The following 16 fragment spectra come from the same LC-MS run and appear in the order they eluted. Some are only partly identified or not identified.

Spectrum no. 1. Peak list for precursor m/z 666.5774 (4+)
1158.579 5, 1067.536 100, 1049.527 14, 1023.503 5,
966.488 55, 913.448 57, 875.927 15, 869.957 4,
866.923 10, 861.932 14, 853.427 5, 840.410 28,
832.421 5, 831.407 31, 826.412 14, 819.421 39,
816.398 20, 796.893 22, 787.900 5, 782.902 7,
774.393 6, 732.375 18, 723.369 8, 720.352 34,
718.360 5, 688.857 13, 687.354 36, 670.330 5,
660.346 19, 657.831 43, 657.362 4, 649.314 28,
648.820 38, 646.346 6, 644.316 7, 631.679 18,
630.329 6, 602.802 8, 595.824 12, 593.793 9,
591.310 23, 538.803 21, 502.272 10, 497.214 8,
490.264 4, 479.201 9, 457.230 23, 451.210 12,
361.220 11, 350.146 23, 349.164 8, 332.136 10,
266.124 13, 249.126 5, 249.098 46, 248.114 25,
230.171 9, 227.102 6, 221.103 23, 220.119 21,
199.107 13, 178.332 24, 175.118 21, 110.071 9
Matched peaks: y1+ 175.118, y4+ 502.272, y5+ 630.329, y6+ 687.354, y7+ 816.398, y8+ 913.448, y8++ 457.230, b6++ 538.803, b7++ 595.824, b8++ 660.346, b9++ 688.857, b10++ 732.375, b11++ 796.893, b12++ 840.410, b13++ 875.927, y6-NH3+ 670.330, b10-H2O++ 723.369, b12-H2O++ 831.407, b13-H2O++ 866.923, tag ion 230.171
Peptide: [TMT6plex]-SESGEK[TMT6plex]NEGSESAPEGQAQQR (firm, 99%)

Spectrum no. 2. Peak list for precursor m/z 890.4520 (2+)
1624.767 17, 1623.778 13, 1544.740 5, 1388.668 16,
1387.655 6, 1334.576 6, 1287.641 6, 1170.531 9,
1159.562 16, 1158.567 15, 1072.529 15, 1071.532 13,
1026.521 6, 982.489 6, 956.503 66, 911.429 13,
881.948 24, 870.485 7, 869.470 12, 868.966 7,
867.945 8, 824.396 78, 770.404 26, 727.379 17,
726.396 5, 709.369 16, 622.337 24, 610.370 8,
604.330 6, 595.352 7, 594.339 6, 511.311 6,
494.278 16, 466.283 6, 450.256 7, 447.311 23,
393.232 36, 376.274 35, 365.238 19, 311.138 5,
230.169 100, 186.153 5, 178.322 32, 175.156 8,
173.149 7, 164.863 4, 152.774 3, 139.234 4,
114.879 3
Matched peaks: y1+ 376.274, y2+ 447.311, y3+ 610.370, y4+ 770.404, y5+ 869.470, y6+ 956.503, y7+ 1071.532, y8+ 1158.567, y10+ 1387.655, b1+ 393.232, b2+ 494.278, b3+ 622.337, b4+ 709.369, b5+ 824.396, b6+ 911.429, b8+ 1170.531, b3-H2O+ 604.330, a1+ 365.238, a2+ 466.283, a3+ 594.339, tag ion 230.169, y7+ isotope 1072.529, y8+ isotope 1159.562
Peptide: [TMT6plex]-YTQSN[Deamidated]SVC[Carbamidomethyl]YAK[TMT6plex] (firm, 99%)

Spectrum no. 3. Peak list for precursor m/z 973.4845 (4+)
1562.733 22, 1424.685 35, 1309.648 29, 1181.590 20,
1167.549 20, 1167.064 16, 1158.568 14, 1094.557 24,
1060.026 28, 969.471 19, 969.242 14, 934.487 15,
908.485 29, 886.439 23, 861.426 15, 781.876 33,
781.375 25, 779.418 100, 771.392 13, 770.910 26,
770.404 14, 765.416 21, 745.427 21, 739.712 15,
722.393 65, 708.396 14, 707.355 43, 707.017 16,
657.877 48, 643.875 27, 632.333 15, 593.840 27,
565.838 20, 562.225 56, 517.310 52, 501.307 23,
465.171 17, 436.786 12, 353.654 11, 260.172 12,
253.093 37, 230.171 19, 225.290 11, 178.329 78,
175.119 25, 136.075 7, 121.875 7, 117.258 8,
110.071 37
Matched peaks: y1+ 175.119, y4+ 517.310, y5+ 632.333, y6+ 745.427, y7+ 908.485, y8+ 1094.557, y9+ 1181.590, y10+ 1309.648, y11+ 1424.685, y12++ 781.375, y14++ 886.439, y19++ 1167.064, b4++ 436.786, b5++ 501.307, b7++ 593.840, b8++ 657.877, b9++ 722.393, b10++ 779.418, b15++ 1060.026, b15+++ 707.017, b10-H2O++ 770.404, b10-NH3++ 770.910, int DH 253.093, int PDHD 465.171, int PPDHD 562.225, immonium H 110.071, immonium Y 136.075, tag ion 230.171, b15+++ isotope 707.355, y12++ isotope 781.876
Peptide: [TMT6plex]-K[TMT6plex]VGEEQGQENPPDHDPIHDQSWYLDQTLR as its M+1 isotope (firm, 99%)

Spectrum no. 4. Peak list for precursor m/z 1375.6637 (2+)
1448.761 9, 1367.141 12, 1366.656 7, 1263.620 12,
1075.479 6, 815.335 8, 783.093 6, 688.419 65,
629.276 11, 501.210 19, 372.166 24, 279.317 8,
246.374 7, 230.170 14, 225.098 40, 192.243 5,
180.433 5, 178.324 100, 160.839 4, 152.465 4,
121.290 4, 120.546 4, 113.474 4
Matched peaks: y4+ 688.419, y10+ 1448.761, y19++ 1263.620, b2+ 225.098, b3+ 372.166, b4+ 501.210, parent-H2O++ 1366.656, parent-NH3++ 1367.141, tag ion 230.170
Peptide: SHFEQWGTLTDC[Carbamidomethyl]VVMRDPNTK[TMT6plex] (good, 90%)

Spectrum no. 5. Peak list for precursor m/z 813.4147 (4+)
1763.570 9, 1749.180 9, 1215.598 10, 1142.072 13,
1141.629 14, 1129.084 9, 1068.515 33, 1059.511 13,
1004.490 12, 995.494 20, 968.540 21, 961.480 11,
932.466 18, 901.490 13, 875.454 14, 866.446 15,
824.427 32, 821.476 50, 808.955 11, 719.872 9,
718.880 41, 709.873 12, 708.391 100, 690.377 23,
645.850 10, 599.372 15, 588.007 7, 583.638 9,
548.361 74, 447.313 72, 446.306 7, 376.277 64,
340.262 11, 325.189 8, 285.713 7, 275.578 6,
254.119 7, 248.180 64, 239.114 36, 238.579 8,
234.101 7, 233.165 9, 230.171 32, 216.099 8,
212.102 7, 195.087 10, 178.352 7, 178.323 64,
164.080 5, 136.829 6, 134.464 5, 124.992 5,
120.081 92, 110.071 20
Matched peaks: y1+ 376.277, y2+ 447.313, y3+ 548.361, y4+ 708.391, y5+ 821.476, y6+ 968.540, b12++ 690.377, b13++ 718.880, b15++ 824.427, b17++ 932.466, b19++ 1004.490, b20++ 1068.515, b22++ 1215.598, b11-H2O++ 645.850, b13-H2O++ 709.873, b16-NH3++ 866.446, b19-H2O++ 995.494, b20-H2O++ 1059.511, int PN 212.102, int NT 216.099, int GPGI 325.189, immonium H 110.071, immonium F 120.081, tag ion 230.171
Peptide: [TMT6plex]-HTGPGILSMANAGPNTN[Deamidated]GSQFFIC[Carbamidomethyl]TAK[TMT6plex] (fair, 75%)

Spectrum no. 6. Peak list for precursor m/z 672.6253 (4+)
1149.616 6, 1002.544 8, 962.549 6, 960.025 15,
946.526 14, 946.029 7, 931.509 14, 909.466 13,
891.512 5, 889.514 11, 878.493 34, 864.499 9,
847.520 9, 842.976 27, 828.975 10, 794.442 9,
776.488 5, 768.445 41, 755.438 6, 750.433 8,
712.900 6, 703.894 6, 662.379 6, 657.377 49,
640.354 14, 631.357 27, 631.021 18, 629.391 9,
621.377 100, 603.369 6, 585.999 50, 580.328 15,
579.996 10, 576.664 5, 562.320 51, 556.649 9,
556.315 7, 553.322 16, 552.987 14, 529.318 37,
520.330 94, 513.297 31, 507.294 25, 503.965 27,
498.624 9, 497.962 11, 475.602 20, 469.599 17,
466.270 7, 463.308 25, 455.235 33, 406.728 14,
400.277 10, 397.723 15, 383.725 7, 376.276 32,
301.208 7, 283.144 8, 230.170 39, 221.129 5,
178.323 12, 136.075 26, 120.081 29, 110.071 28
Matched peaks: y1+ 376.276, y2+ 463.308, y3+ 520.330, y4+ 621.377, y5+ 768.445, y6+ 931.509, y7+ 1002.544, y8+ 1149.616, y12++ 889.514, b1+ 301.208, b2+ 400.277, b3+ 529.318, b4+ 657.377, b5+ 794.442, b5++ 397.723, b6+ 909.466, b6++ 455.235, b8++ 662.379, b9++ 712.900, b9+++ 475.602, b10+++ 513.297, b11++ 842.976, b11+++ 562.320, b12++ 878.493, b12+++ 585.999, b13++ 960.025, b13+++ 640.354, y4-H2O+ 603.369, y5-H2O+ 750.433, b9-H2O++ 703.894, int N[Deamidated]GK[TMT6plex]T 631.357, immonium H 110.071, immonium F 120.081, immonium Y 136.075, tag ion 230.170
Peptide: [TMT6plex]-AVEQHN[Deamidated]GK[TMT6plex]TIFAYFTGSK[TMT6plex] as its M+1 isotope (good, 90%)

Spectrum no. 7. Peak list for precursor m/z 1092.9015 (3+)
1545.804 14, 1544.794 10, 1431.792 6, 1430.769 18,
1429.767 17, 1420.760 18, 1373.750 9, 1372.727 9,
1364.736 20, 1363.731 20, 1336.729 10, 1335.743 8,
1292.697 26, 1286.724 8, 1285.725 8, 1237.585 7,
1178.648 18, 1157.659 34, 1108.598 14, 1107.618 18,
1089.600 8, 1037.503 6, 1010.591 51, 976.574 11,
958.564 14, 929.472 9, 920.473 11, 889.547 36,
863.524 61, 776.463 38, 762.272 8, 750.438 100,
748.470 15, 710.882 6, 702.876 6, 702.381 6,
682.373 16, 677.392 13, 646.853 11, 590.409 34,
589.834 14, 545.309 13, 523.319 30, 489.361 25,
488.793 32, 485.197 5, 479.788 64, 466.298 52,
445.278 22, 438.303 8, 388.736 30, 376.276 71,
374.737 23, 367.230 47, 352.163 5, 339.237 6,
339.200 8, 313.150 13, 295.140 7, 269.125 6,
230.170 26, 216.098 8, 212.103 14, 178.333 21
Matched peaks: y1+ 376.276, y2+ 489.361, y3+ 590.409, y4+ 750.438, y5+ 863.524, y6+ 1010.591, y7+ 1157.659, y8+ 1285.725, y10+ 1429.767, y11+ 1544.794, b1+ 367.230, b2+ 466.298, b3+ 523.319, b5+ 677.392, b5++ 339.200, b6+ 776.463, b6++ 388.736, b7+ 889.547, b7++ 445.278, b8+ 976.574, b8++ 488.793, b9+ 1107.618, b10+ 1178.648, b10++ 589.834, b11+ 1292.697, b11++ 646.853, b12+ 1363.731, b12++ 682.373, b13+ 1420.760, b13++ 710.882, b8-H2O+ 958.564, b8-H2O++ 479.788, b9-H2O+ 1089.600, b9-H2O++ 545.309, a1+ 339.237, a2+ 438.303, a6+ 748.470, a12+ 1335.743, int PN 212.103, int NT 216.098, int GPN 269.125, int PNT-H2O 295.140, int PNT 313.150, int PNTN[Deamidated]G 485.197, tag ion 230.170, y8+ isotope 1286.724, b12+ isotope 1364.736, y10+ isotope 1430.769, y11+ isotope 1545.804
Peptide: [TMT6plex]-HVGPGVLSMANAGPNTN[Deamidated]GSQFFIC[Carbamidomethyl]TIK[TMT6plex] (good, 95%)

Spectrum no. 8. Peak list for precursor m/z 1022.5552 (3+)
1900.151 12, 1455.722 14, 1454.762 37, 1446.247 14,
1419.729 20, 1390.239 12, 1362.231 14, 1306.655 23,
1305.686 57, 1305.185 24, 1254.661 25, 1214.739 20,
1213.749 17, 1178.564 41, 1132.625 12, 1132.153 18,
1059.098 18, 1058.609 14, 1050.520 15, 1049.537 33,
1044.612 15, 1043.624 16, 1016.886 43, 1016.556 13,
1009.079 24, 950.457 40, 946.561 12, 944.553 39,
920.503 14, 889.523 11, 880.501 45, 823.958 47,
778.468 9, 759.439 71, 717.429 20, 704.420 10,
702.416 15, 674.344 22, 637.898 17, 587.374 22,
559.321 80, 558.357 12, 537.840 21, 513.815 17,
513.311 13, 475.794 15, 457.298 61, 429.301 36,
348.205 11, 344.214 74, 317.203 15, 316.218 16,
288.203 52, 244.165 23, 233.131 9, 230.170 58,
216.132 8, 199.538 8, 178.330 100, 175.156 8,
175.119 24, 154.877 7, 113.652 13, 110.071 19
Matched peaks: y1+ 175.119, y2+ 288.203, y5+ 559.321, y6+ 674.344, y8+ 950.457, y9+ 1049.537, y10+ 1178.564, b12++ 944.553, b13++ 1009.079, b14++ 1058.609, b15++ 1132.153, y19-H2O++ 1362.231, parent-H2O+++ 1016.556, parent-NH3+++ 1016.886, int PYK[TMT6plex]VTQ 946.561, tag ion 230.170
Peptide: NLPYK[TMT6plex]VTQDELK[TMT6plex]EVFEDAAEIR (good, 90%)

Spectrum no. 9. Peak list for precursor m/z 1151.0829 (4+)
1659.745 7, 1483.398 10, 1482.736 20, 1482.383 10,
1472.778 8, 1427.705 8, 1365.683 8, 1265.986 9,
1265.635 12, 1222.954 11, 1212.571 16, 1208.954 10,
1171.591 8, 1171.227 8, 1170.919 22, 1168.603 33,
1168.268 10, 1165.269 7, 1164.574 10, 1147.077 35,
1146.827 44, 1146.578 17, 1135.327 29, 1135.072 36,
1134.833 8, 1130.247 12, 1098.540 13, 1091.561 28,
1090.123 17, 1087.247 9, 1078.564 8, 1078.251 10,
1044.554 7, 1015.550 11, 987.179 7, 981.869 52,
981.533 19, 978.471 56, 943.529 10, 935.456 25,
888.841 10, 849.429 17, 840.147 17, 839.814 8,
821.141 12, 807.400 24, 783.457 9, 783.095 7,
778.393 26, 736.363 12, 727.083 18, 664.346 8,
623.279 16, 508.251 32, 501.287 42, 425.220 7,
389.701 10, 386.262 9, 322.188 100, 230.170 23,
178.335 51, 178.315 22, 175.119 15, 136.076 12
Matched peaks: y1+ 175.119, y2+ 322.188, y4+ 508.251, y5+ 623.279, y6+ 736.363, y7+ 807.400, y8+ 935.456, y10+ 1212.571, b2+ 386.262, b3+ 501.287, b4+ 664.346, b5+ 778.393, b6+ 849.429, b7+ 978.471, b8+ 1091.561, b13++ 1090.123, b13+++ 727.083, b17+++ 839.814, b18+++ 888.841, b20+++ 981.533, b23+++ 1087.247, b24+++ 1130.247, b25+++ 1168.268, b9-NH3+ 1171.591, parent-NH3++++ 1146.578, immonium Y 136.076, tag ion 230.170, b17+++ isotope 840.147, b20+++ isotope 981.869, parent-NH3++++ isotope 1146.827, parent-NH3++++ 2nd isotope 1147.077, b25+++ isotope 1168.603
Peptide: [TMT6plex]-GVDYNAEIPFEK[TMT6plex]K[TMT6plex]PALGFYDTSEENYQALDADFR as its M+1 isotope (firm, 99%)

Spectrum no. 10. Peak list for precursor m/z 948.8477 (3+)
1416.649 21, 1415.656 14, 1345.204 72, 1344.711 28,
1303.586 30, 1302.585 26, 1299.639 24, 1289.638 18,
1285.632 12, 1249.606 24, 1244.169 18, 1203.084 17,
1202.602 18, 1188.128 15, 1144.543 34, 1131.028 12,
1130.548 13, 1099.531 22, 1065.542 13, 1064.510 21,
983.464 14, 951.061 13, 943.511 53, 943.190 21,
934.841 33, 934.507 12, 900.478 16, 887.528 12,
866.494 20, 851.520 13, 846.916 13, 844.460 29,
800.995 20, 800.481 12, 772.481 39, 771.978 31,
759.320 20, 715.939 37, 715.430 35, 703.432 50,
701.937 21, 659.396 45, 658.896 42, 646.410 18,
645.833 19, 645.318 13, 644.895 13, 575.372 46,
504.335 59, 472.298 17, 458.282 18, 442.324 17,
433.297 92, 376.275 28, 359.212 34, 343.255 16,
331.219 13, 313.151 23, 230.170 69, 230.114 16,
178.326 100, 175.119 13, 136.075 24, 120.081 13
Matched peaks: y1+ 175.119, y7+ 759.320, y13+ 1302.585, y14+ 1415.656, b1+ 359.212, b2+ 472.298, b8++ 658.896, b9++ 715.430, b10++ 771.978, b11++ 800.481, a1+ 331.219, tag ion 230.170, b8++ isotope 659.396, b10++ isotope 772.481, y13+ isotope 1303.586, y14+ isotope 1416.649
Peptide: [TMT6plex]-ELSGTIK[TMT6plex]EILGTAQSVGC[Carbamidomethyl]NVD[Dehydrated]GR (speculative, 35%)

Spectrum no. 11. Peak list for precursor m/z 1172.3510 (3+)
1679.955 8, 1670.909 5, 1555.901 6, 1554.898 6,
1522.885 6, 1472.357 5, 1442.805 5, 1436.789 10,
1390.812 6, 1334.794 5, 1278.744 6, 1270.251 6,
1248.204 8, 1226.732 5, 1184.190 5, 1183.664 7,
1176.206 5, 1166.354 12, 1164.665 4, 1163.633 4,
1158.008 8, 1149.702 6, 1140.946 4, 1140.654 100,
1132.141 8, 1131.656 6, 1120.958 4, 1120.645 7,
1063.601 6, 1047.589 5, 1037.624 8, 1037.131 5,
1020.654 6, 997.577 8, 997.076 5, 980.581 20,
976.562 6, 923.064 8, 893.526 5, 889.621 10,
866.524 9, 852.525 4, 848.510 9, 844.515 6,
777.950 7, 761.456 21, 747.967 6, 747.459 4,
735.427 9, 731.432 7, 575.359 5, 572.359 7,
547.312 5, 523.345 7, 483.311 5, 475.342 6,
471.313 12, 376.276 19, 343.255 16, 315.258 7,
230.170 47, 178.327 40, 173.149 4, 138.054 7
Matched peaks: y1+ 376.276, y2+ 475.342, y4+ 889.621, y5+ 1020.654, y6+ 1149.702, y6++ 575.359, y7+ 1278.744, y9+ 1554.898, y9++ 777.950, y13++ 997.076, b1+ 343.255, b2+ 471.313, b3+ 572.359, b4+ 735.427, b5+ 848.510, b6+ 976.562, b7+ 1063.601, b8+ 1164.665, b9++ 761.456, b11++ 866.524, b12++ 923.064, b13++ 980.581, b14++ 1037.131, a1+ 315.258, parent-NH3+++ 1166.354, tag ion 230.170, y13++ isotope 997.577, b14++ isotope 1037.624, y9+ isotope 1555.901
Peptide: [TMT6plex]-IQTYLQSTK[TMT6plex]PIIDLYEEMGK[TMT6plex]VK[TMT6plex] as its M+1 isotope (firm, 99%)

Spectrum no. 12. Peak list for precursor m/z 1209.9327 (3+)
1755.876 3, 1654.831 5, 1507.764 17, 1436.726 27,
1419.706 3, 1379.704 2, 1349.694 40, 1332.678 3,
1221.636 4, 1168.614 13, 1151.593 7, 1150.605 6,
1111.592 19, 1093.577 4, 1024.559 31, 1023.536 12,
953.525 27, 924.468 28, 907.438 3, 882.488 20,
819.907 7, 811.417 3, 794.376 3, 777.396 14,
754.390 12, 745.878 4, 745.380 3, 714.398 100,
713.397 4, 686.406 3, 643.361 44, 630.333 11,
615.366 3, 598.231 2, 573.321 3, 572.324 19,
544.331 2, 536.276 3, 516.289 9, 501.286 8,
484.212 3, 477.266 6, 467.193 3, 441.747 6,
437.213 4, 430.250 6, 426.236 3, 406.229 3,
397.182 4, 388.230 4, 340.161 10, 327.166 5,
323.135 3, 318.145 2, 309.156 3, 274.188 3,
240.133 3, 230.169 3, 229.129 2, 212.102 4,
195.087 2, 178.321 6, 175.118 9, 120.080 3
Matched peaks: y1+ 175.118, y2+ 274.188, y3+ 388.230, y5+ 516.289, y6+ 630.333, y7+ 777.396, y8+ 924.468, y9+ 1023.536, y10+ 1151.593, y12+ 1349.694, y13+ 1436.726, y14++ 754.390, y15+ 1654.831, y16+ 1755.876, b2+ 430.250, b3+ 501.286, b4+ 572.324, b5+ 643.361, b6+ 714.398, b8+ 882.488, b9+ 953.525, b10+ 1024.559, b11+ 1111.592, b12+ 1168.614, b14+ 1379.704, b15+ 1507.764, y8-NH3+ 907.438, y12-NH3+ 1332.678, y13-NH3+ 1419.706, y14-H2O++ 745.380, y14-NH3++ 745.878, b11-H2O+ 1093.577, b12-H2O+ 1150.605, a4+ 544.331, a5+ 615.366, a6+ 686.406, int PN 212.102, int AAP 240.133, int PTQ-H2O 309.156, int PTQ 327.166, int PNQ 340.161, int GPNQ 397.182, int PTQV 426.236, int MSFT 467.193, immonium F 120.080, tag ion 230.169
Peptide: [TMT6plex]-AEAAAAPAAASGPNQMSFTFASPTQVFFNGANVR (firm, 99%)

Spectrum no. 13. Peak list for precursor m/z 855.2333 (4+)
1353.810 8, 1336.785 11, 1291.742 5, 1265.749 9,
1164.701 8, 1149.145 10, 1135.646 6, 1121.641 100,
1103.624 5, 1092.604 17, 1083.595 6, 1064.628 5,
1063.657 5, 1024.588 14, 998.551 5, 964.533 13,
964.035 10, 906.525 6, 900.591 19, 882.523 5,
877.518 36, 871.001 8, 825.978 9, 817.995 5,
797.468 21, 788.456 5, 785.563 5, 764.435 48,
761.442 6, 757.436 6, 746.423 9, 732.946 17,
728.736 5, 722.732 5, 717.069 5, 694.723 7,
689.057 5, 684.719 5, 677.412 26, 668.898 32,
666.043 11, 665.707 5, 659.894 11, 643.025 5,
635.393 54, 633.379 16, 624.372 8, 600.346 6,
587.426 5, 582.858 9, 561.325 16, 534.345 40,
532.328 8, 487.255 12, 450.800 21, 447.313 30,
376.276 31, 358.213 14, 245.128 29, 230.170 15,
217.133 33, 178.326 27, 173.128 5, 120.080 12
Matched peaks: y1+ 376.276, y2+ 447.313, y3+ 534.345, y4+ 635.393, y5+ 764.435, y6+ 877.518, y7+ 1024.588, y8+ 1121.641, y8++ 561.325, y10+ 1291.742, b9++ 732.946, b10++ 797.468, b11++ 871.001, b12++ 906.525, b13++ 964.035, b13+++ 643.025, b16++ 1092.604, b16+++ 728.736, b17++ 1149.145, y8-H2O+ 1103.624, b10-H2O++ 788.456, b14-H2O++ 998.551, b16-H2O++ 1083.595, int PF-CO 217.133, int PF 245.128, int IPF 358.213, int PFLE 487.255, immonium F 120.080, tag ion 230.170, b13++ isotope 964.533
Peptide: [TMT6plex]-KVVDYTTAK[TMT6plex]EFADSLGIPFLETSAK[TMT6plex] (tentative, 55%) / K[TMT6plex]VVDYTTAK[TMT6plex]EFADSLGIPFLETSAK[TMT6plex] (tentative, 40%)
These differ only in where the modification sits.

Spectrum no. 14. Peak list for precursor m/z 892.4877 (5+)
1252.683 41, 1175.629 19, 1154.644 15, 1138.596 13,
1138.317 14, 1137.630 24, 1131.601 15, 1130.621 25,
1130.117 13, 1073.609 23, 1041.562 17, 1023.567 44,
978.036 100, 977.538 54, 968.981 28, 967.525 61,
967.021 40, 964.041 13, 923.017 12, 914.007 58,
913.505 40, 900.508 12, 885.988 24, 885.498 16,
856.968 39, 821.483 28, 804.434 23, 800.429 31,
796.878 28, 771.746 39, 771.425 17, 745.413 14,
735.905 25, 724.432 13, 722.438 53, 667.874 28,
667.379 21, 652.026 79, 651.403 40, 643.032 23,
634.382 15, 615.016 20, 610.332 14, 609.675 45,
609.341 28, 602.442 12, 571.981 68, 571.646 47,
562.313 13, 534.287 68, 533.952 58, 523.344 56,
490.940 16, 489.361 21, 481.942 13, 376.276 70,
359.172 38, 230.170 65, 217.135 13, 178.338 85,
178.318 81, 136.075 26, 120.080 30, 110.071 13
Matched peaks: y1+ 376.276, y2+ 523.344, y3+ 651.403, y4+ 722.438, y8+ 1154.644, y11++ 885.498, y12++ 967.021, y13++ 1023.567, y15++ 1130.621, y17++ 1252.683, b5+ 745.413, b8++ 667.379, b9++ 735.905, b9+++ 490.940, b10++ 800.429, b10+++ 533.952, b11++ 856.968, b11+++ 571.646, b12++ 913.505, b12+++ 609.341, b13++ 977.538, b13+++ 652.026, b16+++ 771.746, y3-NH3+ 634.382, y8-NH3+ 1137.630, immonium H 110.071, immonium F 120.080, immonium Y 136.075, tag ion 230.170, b10+++ isotope 534.287, b11+++ isotope 571.981, b12+++ isotope 609.675, b8++ isotope 667.874, b12++ isotope 914.007, y12++ isotope 967.525, b13++ isotope 978.036
Peptide: [TMT6plex]-MGVVEC[Carbamidomethyl]AK[TMT6plex]HELLQPFN[Deamidated]VLYEK[TMT6plex]EGEFVAQFK[TMT6plex] as its M+1 isotope (good, 85%)

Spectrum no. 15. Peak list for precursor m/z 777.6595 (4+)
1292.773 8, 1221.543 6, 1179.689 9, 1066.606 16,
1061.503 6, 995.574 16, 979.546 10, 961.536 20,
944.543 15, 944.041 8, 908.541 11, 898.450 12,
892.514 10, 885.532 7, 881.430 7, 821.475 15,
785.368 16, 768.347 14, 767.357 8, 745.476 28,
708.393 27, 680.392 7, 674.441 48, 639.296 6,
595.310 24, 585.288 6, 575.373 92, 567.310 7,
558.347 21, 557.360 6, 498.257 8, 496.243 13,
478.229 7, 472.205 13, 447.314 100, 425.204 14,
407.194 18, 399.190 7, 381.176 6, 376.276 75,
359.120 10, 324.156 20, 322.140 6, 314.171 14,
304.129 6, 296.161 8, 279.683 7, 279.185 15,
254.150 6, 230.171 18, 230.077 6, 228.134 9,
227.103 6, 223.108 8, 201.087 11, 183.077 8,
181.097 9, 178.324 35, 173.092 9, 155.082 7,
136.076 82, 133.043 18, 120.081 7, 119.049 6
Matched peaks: y1+ 376.276, y2+ 447.314, y3+ 575.373, y4+ 674.441, y5+ 745.476, y6+ 908.541, y7+ 995.574, y8+ 1066.606, y9+ 1179.689, y10+ 1292.773, y16++ 944.041, b2+ 201.087, b3+ 314.171, b7+ 785.368, b8+ 898.450, b10+ 1221.543, y3-H2O+ 557.360, y3-NH3+ 558.347, b2-H2O+ 183.077, b3-H2O+ 296.161, b6-NH3+ 639.296, b7-H2O+ 767.357, b7-NH3+ 768.347, b8-NH3+ 881.430, a2+ 173.092, int PE 227.103, int LN 228.134, int ND 230.077, int ASY-H2O 304.129, int ASY 322.140, int PPE 324.156, int NDE 359.120, int PETA 399.190, int PPET 425.204, int LNDE 472.205, int PPETA 496.243, int PETAV 498.257, int PPETAV 595.310, immonium C(cam) 133.043, immonium Y 136.076, tag ion 230.171, y16++ isotope 944.543
Peptide: EAILNDEIYC[Carbamidomethyl]PPETAVLLASYAVQAK[TMT6plex] (firm, 99%)

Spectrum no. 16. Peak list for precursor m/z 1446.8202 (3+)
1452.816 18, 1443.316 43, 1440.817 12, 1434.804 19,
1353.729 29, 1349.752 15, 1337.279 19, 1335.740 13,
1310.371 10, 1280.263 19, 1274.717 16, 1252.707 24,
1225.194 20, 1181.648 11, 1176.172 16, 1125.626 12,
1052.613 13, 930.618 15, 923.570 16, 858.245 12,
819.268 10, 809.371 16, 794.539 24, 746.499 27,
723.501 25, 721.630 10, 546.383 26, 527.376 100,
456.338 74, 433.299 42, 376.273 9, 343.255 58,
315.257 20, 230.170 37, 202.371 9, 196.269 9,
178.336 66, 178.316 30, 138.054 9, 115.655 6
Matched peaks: y1+ 376.273, y2+ 433.299, y3+ 546.383, y5+ 746.499, y7+ 930.618, y11+ 1349.752, y21++ 1280.263, y22++ 1337.279, y24++ 1443.316, b1+ 343.255, b2+ 456.338, b3+ 527.376, b5+ 723.501, b6+ 794.539, b7+ 923.570, b8+ 1052.613, b9+ 1181.648, b10+ 1252.707, b11+ 1353.729, b12+ 1452.816, b19++ 1225.194, b20++ 1274.717, b11-H2O+ 1335.740, b12-H2O+ 1434.804, a1+ 315.257, parent-NH3+++ 1440.817, tag ion 230.170
Peptide: [TMT6plex]-LIAPVAEEEATVPN[Deamidated]NK[TMT6plex]ITVVGVGQVGMAC[Carbamidomethyl]AISILGK[TMT6plex] as its M+1 isotope (tentative, 50%) / [TMT6plex]-LIAPVAEEEATVPNN[Deamidated]K[TMT6plex]ITVVGVGQVGMAC[Carbamidomethyl]AISILGK[TMT6plex] as its M+1 isotope (speculative, 35%)

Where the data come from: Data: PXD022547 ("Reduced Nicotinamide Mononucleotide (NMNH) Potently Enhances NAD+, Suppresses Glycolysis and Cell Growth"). The sample derives from Homo sapiens. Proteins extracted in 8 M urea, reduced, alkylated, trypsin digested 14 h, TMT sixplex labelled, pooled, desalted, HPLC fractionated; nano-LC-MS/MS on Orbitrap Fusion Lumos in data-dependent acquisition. Sample conditions: material: cultured cells. Digestion: trypsin. Setup: Orbitrap Fusion Lumos, HCD.